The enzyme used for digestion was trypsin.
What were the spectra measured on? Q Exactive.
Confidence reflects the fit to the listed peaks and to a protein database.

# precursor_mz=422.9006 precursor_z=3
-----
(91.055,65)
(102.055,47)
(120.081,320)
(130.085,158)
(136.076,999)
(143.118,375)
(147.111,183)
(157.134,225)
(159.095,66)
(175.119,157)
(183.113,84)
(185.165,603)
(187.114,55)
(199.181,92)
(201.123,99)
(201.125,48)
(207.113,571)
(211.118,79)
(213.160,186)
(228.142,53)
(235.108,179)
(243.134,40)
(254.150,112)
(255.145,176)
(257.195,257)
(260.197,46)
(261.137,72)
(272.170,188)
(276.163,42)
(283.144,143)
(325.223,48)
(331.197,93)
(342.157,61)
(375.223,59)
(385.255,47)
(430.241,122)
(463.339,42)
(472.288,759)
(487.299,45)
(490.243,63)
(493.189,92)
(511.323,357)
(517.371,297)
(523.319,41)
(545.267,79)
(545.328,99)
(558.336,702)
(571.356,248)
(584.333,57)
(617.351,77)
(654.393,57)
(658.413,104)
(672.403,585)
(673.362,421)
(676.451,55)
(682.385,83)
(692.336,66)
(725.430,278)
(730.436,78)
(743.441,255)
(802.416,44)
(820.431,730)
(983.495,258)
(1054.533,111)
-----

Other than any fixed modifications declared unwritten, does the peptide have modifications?
No, nothing to report.

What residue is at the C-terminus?
Lysine, written K.

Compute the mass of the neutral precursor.
1265.680 Da, from (m/z − 1.00728) × 3.

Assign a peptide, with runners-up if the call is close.
VLAYFDARPSK (high)

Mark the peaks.
136.076: immonium Y, 820.431: y7, 558.336: y5, 185.165: a2, 673.362: y6, 120.081: immonium F, 983.495: y8, 213.160: b2, 147.111: y1, 130.085: y1-NH3, 1054.533: y9, 331.197: y3, 490.243: internal-FDAR, 487.299: y4, 802.416: y7-H2O

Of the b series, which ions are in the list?
b2.

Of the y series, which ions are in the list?
y1, y3, y4, y5, y6, y7, y8 and y9.